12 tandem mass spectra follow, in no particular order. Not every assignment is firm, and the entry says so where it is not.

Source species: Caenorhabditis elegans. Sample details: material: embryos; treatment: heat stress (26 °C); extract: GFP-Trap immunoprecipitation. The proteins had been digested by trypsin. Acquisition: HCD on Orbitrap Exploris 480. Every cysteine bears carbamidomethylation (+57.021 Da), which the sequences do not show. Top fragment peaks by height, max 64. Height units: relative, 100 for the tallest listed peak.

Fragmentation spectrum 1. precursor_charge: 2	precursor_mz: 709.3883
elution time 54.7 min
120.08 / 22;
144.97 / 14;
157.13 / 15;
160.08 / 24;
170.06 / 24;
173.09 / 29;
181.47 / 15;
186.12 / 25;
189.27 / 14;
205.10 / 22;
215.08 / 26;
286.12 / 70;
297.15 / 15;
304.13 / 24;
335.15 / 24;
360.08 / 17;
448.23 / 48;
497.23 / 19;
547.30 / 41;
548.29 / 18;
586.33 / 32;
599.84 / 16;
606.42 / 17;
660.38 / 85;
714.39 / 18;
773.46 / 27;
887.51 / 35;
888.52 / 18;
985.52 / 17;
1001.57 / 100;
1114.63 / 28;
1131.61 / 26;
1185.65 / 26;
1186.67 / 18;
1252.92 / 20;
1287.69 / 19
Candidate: MTALNNLLVLCR - confident
Peak identities: TA internal at 173.09, a2 at 205.10, b2-H2O at 215.08, b3-H2O at 286.12, b3 at 304.13, y2 at 335.15, y3 at 448.23, y4 at 547.30, y5 at 660.38, y6 at 773.46, y7 at 887.51, y8 at 1001.57, y9 at 1114.63, y10 at 1185.65

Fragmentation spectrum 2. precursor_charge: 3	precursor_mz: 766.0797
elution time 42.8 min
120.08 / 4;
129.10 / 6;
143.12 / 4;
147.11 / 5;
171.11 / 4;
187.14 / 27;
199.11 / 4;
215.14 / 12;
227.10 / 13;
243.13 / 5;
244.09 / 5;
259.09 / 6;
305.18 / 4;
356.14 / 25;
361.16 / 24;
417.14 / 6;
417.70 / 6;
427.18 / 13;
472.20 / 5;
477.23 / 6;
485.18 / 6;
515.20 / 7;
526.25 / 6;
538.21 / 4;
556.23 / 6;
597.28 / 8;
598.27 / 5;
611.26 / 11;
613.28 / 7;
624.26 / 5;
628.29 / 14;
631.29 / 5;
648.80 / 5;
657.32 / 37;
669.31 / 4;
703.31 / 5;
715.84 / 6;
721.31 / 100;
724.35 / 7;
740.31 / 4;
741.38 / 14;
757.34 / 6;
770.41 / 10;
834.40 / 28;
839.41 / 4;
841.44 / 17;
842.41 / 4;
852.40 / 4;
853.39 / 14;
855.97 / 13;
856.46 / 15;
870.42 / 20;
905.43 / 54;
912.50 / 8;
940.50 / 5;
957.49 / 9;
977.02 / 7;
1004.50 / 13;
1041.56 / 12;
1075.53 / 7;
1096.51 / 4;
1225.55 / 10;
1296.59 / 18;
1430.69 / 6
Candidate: TLEEIGLENVLKPTKPEEEK - probable
Peak identities: y1-H2O at 129.10, y1 at 147.11, a2 at 187.14, b2 at 215.14, y5-H2O at 613.28, y5 at 631.29, y6-H2O at 741.38, y7-H2O at 842.41, y15(2+) at 855.97, y15(2+) isotope at 856.46, y16(2+) at 912.50, y8 at 957.49, y17(2+) at 977.02, y18(2+) at 1041.56

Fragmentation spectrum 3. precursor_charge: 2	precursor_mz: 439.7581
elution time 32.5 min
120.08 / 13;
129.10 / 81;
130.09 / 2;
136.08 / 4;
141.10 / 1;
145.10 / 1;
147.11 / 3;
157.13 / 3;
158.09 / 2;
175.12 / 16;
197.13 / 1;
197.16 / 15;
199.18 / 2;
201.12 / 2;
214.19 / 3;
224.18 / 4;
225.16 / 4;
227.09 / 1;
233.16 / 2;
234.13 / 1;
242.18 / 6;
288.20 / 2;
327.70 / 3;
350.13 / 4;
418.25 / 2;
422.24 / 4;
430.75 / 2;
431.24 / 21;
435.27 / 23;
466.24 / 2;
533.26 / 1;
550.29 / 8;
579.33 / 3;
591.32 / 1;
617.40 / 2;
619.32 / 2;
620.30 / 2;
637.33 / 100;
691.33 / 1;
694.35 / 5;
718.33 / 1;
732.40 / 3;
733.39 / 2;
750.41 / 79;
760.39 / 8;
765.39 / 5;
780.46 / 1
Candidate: KLSDFLR - confident
Peak identities: F immonium at 120.08, y1-NH3 at 158.09, y1 at 175.12, LS internal at 201.12, a2 at 214.19, b2-H2O at 224.18, b2-NH3 at 225.16, b2 at 242.18, y2 at 288.20, SDF internal at 350.13, y3-NH3 at 418.25, p-H2O(2+) at 430.75, p-NH3(2+) at 431.24, y3 at 435.27, y4 at 550.29, b5 at 591.32, y5-H2O at 619.32, y5-NH3 at 620.30, y5 at 637.33, y6-H2O at 732.40, y6 at 750.41

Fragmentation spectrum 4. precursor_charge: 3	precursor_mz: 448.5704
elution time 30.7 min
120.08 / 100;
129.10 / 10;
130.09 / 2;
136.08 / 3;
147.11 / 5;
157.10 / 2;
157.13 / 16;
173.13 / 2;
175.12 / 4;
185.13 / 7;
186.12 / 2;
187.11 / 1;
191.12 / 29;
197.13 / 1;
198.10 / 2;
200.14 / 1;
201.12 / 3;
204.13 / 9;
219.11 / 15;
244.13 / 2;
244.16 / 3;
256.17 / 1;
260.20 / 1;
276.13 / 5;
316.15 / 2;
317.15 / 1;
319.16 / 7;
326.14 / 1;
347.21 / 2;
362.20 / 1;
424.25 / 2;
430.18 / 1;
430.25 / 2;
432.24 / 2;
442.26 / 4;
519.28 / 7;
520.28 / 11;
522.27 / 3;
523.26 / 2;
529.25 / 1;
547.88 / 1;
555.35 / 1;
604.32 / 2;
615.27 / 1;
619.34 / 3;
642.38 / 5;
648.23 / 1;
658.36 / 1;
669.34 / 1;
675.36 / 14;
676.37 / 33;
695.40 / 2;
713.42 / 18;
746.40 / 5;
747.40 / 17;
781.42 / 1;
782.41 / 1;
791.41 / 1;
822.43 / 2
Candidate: HTSPVFAELSQK - confident
Peak identities: F immonium at 120.08, y1-H2O at 129.10, y1-NH3 at 130.09, y1 at 147.11, b3 at 326.14, y3 at 362.20, b5 at 522.27, y5 at 604.32, b6 at 669.34, y6 at 675.36, y7 at 822.43

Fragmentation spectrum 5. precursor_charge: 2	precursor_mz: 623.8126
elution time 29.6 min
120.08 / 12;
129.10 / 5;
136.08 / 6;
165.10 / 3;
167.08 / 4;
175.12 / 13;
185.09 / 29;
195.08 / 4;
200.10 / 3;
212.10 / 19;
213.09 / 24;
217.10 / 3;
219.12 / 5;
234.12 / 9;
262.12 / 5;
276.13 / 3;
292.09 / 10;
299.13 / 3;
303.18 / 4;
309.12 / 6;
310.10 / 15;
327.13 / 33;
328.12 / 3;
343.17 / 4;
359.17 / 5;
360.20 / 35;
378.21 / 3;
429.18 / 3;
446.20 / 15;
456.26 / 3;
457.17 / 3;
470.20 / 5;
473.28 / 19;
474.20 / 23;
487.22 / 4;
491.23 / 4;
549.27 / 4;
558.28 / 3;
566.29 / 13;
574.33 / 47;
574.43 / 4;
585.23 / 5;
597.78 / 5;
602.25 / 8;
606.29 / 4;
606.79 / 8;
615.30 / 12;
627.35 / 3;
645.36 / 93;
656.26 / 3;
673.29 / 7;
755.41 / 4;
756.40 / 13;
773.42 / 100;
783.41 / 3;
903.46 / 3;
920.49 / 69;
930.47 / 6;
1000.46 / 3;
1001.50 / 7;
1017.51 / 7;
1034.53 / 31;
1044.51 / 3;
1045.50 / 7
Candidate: DPNFQATIGQR - confident
Peak identities: F immonium at 120.08, y1 at 175.12, a2 at 185.09, b2-H2O at 195.08, QA internal at 200.10, PN internal at 212.10, b2 at 213.09, NF-CO internal at 234.12, NF internal at 262.12, FQ internal at 276.13, a3 at 299.13, y2 at 303.18, b3-H2O at 309.12, b3-NH3 at 310.10, b3 at 327.13, y3-NH3 at 343.17, PNF internal at 359.17, y3 at 360.20, y7-H2O(2+) at 378.21, a4 at 446.20, y4-NH3 at 456.26, b4-NH3 at 457.17, y4 at 473.28, b4 at 474.20, y10(2+) at 566.29, y5 at 574.33, b5-NH3 at 585.23, b5 at 602.25, p-NH3(2+) at 615.30, y6-H2O at 627.35, y6 at 645.36, b6-NH3 at 656.26, b6 at 673.29, y7-H2O at 755.41, y7-NH3 at 756.40, y7 at 773.42, y8-NH3 at 903.46, y8 at 920.49, y9-NH3 at 1017.51, y9 at 1034.53

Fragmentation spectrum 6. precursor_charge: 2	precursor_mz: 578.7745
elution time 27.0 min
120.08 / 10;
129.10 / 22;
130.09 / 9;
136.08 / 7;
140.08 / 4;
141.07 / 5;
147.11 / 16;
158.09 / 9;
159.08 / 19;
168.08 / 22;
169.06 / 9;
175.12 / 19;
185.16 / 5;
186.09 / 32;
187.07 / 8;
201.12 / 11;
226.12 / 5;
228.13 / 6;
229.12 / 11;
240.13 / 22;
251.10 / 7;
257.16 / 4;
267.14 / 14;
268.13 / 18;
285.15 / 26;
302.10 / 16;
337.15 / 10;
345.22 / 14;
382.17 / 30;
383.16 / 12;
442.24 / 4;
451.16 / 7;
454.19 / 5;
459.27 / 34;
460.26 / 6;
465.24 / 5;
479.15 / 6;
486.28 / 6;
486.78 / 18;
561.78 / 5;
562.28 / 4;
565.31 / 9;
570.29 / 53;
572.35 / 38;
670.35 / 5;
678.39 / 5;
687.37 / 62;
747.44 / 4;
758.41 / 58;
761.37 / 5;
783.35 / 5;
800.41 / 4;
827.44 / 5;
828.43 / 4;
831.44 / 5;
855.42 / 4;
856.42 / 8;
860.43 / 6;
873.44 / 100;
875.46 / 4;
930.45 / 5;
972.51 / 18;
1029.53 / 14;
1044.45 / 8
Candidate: [Gln->pyro-Glu]-QDDHLYINR - probable
Peak identities: Y immonium at 136.08, y1-NH3 at 158.09, y1 at 175.12, a4 at 451.16, b4 at 479.15, y4 at 565.31, y5 at 678.39

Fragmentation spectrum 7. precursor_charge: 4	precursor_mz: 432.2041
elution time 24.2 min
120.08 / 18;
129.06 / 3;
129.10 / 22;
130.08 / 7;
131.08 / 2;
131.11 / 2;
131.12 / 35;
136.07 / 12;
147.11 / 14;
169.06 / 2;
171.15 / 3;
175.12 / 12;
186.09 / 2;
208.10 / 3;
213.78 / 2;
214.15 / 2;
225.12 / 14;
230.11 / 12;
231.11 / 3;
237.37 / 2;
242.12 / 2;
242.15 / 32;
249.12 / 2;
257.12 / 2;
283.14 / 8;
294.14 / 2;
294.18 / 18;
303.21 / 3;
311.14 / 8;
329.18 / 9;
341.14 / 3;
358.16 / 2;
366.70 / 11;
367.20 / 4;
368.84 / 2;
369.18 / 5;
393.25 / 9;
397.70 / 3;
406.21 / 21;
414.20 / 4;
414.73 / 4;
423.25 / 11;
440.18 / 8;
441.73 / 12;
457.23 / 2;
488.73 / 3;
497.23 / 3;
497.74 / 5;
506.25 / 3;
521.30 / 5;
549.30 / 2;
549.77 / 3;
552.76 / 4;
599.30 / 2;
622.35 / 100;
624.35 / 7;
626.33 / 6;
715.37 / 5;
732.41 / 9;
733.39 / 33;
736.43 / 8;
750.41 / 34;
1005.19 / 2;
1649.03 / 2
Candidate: YFEFQEAGQEGHKR - confident
Peak identities: F immonium at 120.08, Y immonium at 136.07, y1 at 175.12, AGQ internal at 257.12, a2 at 283.14, y2 at 303.21, b2 at 311.14, y6-NH3(2+) at 369.18, y7-NH3(2+) at 397.70, y7(2+) at 406.21, y3-NH3 at 423.25, b3 at 440.18, y8(2+) at 441.73, y9-NH3(2+) at 497.74, y9(2+) at 506.25, y5 at 626.33

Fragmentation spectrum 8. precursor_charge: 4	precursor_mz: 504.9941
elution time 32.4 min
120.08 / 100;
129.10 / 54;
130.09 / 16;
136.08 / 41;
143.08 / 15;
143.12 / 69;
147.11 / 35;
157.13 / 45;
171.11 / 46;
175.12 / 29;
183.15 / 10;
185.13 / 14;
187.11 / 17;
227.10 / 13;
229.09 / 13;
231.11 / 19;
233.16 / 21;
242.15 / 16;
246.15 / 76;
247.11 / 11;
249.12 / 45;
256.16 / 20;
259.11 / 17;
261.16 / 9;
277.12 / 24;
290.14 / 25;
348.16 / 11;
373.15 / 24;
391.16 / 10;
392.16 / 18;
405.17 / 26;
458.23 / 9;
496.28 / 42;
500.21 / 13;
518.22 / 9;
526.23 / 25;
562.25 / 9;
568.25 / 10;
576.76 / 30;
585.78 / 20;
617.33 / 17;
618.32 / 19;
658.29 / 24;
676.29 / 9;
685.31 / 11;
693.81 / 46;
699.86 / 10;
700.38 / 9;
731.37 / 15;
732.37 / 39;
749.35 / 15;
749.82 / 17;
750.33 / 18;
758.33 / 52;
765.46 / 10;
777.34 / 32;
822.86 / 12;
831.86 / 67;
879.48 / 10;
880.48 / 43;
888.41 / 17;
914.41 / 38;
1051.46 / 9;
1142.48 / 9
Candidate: VAALFEAYTHHTNNSDAR - confident
Peak identities: F immonium at 120.08, Y immonium at 136.08, AA internal at 143.08, a2 at 143.12, AL-CO internal at 157.13, b2 at 171.11, y1 at 175.12, AL internal at 185.13, NN internal at 229.09, LF-CO internal at 233.16, b3 at 242.15, y2 at 246.15, FE-CO internal at 249.12, AAL internal at 256.16, FE-H2O internal at 259.11, LF internal at 261.16, FE internal at 277.12, FEA internal at 348.16, y9(2+) at 526.23, y10-NH3(2+) at 568.25, y10(2+) at 576.76, y11(2+) at 658.29, y6 at 676.29, y12(2+) at 693.81, y13-NH3(2+) at 749.82, y13(2+) at 758.33, y7 at 777.34, y14-H2O(2+) at 822.86, y14(2+) at 831.86, y15(2+) at 888.41, y8 at 914.41, y9 at 1051.46

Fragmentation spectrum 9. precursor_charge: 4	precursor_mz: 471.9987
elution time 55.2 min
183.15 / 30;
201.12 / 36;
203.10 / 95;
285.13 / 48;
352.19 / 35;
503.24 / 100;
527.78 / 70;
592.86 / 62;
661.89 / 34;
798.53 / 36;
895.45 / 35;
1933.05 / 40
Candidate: HFFAITNPLNLFHGEK - possible
Peak identities: b2 at 285.13, y9(3+) at 352.19, b4 at 503.24, y9(2+) at 527.78

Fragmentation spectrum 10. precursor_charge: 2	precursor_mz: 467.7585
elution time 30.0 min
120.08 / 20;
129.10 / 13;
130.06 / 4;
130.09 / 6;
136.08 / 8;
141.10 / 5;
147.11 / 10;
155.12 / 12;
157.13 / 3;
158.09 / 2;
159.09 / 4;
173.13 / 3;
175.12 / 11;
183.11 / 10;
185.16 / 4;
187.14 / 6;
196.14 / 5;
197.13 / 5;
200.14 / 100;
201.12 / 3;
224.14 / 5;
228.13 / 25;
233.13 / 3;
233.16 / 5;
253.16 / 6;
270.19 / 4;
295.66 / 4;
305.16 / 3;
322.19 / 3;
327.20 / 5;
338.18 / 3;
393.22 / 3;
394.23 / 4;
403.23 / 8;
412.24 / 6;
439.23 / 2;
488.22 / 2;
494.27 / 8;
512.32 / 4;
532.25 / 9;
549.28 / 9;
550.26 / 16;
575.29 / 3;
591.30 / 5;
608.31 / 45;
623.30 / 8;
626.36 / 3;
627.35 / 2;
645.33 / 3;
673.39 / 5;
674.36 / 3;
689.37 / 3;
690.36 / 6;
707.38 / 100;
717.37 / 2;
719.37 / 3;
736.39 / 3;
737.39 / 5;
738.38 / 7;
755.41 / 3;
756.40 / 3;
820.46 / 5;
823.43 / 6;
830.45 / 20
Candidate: NIVNTAFR - confident
Peak identities: F immonium at 120.08, y1-NH3 at 158.09, y1 at 175.12, a2 at 200.14, b2 at 228.13, y5-H2O(2+) at 295.66, y2-NH3 at 305.16, y2 at 322.19, b3 at 327.20, y3 at 393.22, y4 at 494.27, y5 at 608.31, y6-H2O at 689.37, y6-NH3 at 690.36, y6 at 707.38, y7 at 820.46

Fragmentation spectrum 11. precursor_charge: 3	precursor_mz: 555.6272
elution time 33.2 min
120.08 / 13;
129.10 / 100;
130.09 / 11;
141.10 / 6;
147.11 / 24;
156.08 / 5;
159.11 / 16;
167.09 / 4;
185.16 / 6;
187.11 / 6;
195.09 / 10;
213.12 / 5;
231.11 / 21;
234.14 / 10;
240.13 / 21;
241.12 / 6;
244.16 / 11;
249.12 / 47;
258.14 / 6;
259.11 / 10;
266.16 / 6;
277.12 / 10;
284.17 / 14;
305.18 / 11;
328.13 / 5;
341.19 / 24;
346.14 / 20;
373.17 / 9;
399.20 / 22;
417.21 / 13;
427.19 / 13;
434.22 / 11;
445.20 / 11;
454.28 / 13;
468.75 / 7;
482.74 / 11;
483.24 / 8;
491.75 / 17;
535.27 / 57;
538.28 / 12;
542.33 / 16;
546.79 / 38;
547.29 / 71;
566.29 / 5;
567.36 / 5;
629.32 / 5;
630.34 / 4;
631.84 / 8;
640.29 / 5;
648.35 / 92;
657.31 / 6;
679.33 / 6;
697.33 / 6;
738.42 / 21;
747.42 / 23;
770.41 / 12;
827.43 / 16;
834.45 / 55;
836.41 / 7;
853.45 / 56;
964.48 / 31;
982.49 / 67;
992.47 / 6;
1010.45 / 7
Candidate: IVEHSMPTDIGLQPK - probable
Peak identities: y1-H2O at 129.10, y1-NH3 at 130.09, y1 at 147.11, a2 at 185.16, b4(2+) at 240.13, y2 at 244.16, y5 at 542.33, b5 at 566.29, b6-H2O at 679.33, b6 at 697.33, b9 at 1010.45

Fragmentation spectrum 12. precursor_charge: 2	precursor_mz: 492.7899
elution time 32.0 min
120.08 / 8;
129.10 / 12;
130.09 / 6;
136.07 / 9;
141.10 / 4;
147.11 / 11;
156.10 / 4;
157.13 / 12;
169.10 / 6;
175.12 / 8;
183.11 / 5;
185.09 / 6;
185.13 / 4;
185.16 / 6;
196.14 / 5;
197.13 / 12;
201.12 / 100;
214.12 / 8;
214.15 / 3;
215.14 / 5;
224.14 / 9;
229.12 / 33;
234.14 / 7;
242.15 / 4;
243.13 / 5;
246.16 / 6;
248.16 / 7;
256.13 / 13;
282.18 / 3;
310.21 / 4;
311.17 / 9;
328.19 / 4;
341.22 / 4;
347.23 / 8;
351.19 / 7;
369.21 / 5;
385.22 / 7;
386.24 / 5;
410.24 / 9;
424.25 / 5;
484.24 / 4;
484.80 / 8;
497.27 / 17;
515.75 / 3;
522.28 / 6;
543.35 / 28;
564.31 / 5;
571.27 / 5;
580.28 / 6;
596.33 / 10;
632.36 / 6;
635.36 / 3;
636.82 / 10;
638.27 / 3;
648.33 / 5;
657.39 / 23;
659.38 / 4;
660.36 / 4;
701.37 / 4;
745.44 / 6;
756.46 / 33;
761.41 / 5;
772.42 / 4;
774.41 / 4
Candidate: DIVNPVISK - confident
Peak identities: y1-H2O at 129.10, y1-NH3 at 130.09, y1 at 147.11, PV internal at 197.13, a2 at 201.12, VN internal at 214.12, y4-NH3(2+) at 215.14, b2 at 229.12, y2 at 234.14, PVI internal at 310.21, VNP internal at 311.17, b3 at 328.19, y3 at 347.23, VNPV internal at 410.24, IVNP internal at 424.25, y5 at 543.35, y6 at 657.39, y7 at 756.46